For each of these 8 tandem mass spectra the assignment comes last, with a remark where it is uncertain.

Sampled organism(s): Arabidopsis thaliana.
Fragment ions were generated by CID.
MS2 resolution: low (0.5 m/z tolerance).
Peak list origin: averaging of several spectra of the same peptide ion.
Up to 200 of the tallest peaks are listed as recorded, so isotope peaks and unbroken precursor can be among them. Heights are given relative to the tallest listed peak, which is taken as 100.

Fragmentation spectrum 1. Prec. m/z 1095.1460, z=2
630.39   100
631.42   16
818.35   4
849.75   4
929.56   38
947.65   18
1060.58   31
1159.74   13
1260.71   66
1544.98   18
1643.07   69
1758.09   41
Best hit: (+304.21)-ELTPAITVLQLFLSSPR
Confidence: 0.90
Monoisotopic mass: 2188.2774 Da; Bonds covered: 5 of 16; Species: Arabidopsis thaliana
Peak assignments: y8 (947.65), y9 +L (1060.58), y10 +V (1159.74), y11 +T (1260.71), y15 (1643.07), b6 (929.56), b3-H2O (630.39), b3-H2O M+1 (631.42)

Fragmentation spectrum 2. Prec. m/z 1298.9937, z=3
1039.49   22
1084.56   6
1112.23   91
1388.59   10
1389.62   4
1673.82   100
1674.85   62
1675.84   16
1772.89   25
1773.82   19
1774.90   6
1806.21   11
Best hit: (+304.21)-EDDVYIAPAQVVTQAAFVPEAPLTTTDYPAMPVA
Confidence: 0.60
Peak assignments: y16 (1673.82), y17 +V (1772.89), b6 (1039.49), b10-H2O (1388.59), y16 M+1 (1674.85), y17 M+1 (1773.82)

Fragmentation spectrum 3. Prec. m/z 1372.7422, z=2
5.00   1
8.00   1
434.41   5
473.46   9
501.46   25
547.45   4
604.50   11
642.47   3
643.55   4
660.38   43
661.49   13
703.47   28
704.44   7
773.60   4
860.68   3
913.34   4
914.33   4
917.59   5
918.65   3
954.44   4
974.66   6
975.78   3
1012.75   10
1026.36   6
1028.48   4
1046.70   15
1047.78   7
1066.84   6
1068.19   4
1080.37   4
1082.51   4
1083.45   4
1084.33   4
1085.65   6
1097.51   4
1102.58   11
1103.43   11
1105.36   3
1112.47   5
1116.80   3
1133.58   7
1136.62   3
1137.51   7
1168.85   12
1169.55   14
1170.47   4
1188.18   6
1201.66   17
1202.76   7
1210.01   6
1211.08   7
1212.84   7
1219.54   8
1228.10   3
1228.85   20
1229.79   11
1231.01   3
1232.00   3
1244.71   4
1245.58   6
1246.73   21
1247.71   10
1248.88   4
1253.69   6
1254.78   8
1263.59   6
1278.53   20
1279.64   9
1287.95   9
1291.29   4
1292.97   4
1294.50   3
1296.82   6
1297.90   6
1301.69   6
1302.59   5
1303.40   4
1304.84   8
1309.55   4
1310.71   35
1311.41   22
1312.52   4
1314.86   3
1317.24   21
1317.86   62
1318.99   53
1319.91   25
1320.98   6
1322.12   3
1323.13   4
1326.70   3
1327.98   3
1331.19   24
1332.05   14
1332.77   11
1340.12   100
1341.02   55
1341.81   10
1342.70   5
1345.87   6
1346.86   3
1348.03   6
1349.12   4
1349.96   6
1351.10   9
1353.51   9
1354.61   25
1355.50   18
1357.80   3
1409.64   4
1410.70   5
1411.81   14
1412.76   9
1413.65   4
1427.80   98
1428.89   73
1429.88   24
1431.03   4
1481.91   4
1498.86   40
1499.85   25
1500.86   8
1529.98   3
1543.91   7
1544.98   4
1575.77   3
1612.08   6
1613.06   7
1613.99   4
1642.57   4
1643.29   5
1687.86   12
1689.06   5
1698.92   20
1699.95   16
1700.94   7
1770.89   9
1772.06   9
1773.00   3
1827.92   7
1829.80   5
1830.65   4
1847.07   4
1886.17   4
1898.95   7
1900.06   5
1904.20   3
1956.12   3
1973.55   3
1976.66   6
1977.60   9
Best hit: (+304.21)-PVPFTAESLAPEVQNSIPSSLTR
Confidence: 0.99
Monoisotopic mass: 2743.4699 Da; Bonds covered: 12 of 22; Species: Arabidopsis thaliana
Peak assignments: y6 (660.38), y7 +I (773.60), y9 +NS (974.66), y10 +Q (1102.58), y11 +V (1201.66), y13 +PE (1427.80), y14 +A (1498.86), y16 +SL (1698.92), y17 +E (1827.92), y18 +A (1898.95), b2 +(+304.21)-PV (501.46), b6 (917.59), b7 +E (1046.70), b8 +S (1133.58), b9 +L (1246.73), b10 +A (1317.86), b12 +PE (1543.91), b14 +VQ (1770.89), y6-H2O (642.47), y10-NH3 (1085.65), y13-NH3 (1410.70), b9-H2O (1228.85), a2 (473.46), y6 M+1 (661.49), b6 M+1 (918.65), y9 M+1 (975.78), b7 M+1 (1047.78), y11 M+1 (1202.76), b9-H2O M+1 (1229.79), b9 M+1 (1247.71), b10 M+1 (1318.99), y13 M+1 (1428.89), y14 M+1 (1499.85), b12 M+1 (1544.98), y16 M+1 (1699.95), b14 M+1 (1772.06), y18 M+1 (1900.06)

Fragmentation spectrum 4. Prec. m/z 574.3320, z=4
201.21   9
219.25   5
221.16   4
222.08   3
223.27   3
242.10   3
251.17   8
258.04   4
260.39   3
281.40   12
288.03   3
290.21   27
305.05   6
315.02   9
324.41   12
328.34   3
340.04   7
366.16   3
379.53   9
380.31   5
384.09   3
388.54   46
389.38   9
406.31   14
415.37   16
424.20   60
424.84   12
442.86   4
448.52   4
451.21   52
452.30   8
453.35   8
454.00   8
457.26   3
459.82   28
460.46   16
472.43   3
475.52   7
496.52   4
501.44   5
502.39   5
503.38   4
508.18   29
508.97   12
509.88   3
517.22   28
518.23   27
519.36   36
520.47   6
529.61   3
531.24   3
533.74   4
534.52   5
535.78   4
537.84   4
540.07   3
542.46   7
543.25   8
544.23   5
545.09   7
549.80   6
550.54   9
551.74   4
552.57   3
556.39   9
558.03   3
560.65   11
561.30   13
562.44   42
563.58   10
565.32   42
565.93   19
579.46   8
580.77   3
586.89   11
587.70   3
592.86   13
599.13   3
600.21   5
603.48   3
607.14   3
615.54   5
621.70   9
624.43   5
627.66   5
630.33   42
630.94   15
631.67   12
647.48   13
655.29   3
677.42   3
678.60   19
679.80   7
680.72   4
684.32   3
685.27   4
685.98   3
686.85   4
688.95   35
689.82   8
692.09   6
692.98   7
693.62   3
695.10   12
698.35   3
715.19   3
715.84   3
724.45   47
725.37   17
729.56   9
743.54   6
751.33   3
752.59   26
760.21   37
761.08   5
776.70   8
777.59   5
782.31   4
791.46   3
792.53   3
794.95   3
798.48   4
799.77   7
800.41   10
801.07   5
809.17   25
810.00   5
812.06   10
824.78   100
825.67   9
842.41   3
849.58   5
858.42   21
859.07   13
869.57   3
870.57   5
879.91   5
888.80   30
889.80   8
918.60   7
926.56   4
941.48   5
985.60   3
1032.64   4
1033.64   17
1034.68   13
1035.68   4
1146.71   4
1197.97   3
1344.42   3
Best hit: (+304.21)-TIQEAADLIEDLVQK(+304.21)
Confidence: 0.99
Monoisotopic mass: 2293.2991 Da; Bonds covered: 14 of 14; Species: Arabidopsis thaliana
Peak assignments: y1 +K(+304.21) (451.21), y2 +Q (579.46), y2++ (290.21), y3 +V (678.60), y5++ +DL (454.00), y8++ +LIE (631.67), y9++ +D (688.95), y10++ +A (724.45), y11++ +A (760.21), y12++ +E (824.78), y13++ +Q (888.80), b1 +(+304.21)-T (406.31), b2 +I (519.36), b3 +Q (647.48), b6 +EAA (918.60), b7 +D (1033.64), b7++ (517.22), b8 +L (1146.71), b9++ +I (630.33), b10++ +E (695.10), b11++ +D (752.59), b12++ +L (809.17), b13++ +V (858.42), y2-NH3 (562.44), y1 M+1 (452.30), b2 M+1 (520.47), y2-NH3 M+1 (563.58), b7 M+1 (1034.68)

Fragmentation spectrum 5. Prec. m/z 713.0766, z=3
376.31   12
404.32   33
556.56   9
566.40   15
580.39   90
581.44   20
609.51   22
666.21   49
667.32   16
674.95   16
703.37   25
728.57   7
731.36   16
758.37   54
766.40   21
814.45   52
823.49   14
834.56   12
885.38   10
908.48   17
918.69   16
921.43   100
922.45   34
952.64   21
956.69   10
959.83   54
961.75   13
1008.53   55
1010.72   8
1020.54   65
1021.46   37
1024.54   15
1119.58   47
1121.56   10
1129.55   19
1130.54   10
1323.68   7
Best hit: (+304.21)-FISAVVSPFASFEK(+304.21)
Confidence: 0.90
Monoisotopic mass: 2136.2081 Da; Bonds covered: 5 of 13; Species: Arabidopsis thaliana
Peak assignments: y2 +EK(+304.21) (580.39), y4 +SF (814.45), y5 +A (885.38), y7 +PF (1129.55), b6 (921.43), b7 +S (1008.53), b10 +PFA (1323.68), y13-H2O++ (834.56), y2 M+1 (581.44), b6 M+1 (922.45), y7 M+1 (1130.54)

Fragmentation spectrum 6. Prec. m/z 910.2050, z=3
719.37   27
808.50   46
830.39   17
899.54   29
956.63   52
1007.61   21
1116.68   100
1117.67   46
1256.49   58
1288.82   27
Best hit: (+304.21)-VVLGVLAC(+57.02)PNLPLASIAGNNK(+304.21)
Confidence: 0.60
Peak assignments: y7 (1007.61), y10 +PLA (1288.82), b7 (956.63), b8 +C(+57.02) (1116.68), y4-NH3 (719.37), b8 M+1 (1117.67)

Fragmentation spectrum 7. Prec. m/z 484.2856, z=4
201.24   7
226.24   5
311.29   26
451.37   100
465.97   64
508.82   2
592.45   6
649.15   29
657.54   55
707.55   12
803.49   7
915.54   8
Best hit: (+304.21)-YYNGLIDGLVAK(+304.21)
Confidence: 0.90
Monoisotopic mass: 1933.1134 Da; Bonds covered: 3 of 11; Species: Arabidopsis thaliana
Peak assignments: y1 +K(+304.21) (451.37), y1++ (226.24), y3++ +VA (311.29), b5 (915.54), b9++ (657.54)

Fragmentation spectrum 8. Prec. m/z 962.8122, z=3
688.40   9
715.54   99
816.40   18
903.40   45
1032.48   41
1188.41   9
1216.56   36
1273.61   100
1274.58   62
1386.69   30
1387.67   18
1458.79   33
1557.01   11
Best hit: (+304.21)-LGAAAVDMC(+57.02)HVALGIAESYWEYR
Confidence: 0.90
Monoisotopic mass: 2885.4147 Da; Bonds covered: 8 of 22; Species: Arabidopsis thaliana
Peak assignments: y5 (816.40), y6 +S (903.40), y7 +E (1032.48), y9 +IA (1216.56), y10 +G (1273.61), y11 +L (1386.69), b5 (688.40), b11++ (715.54), y10 M+1 (1274.58), y11 M+1 (1387.67)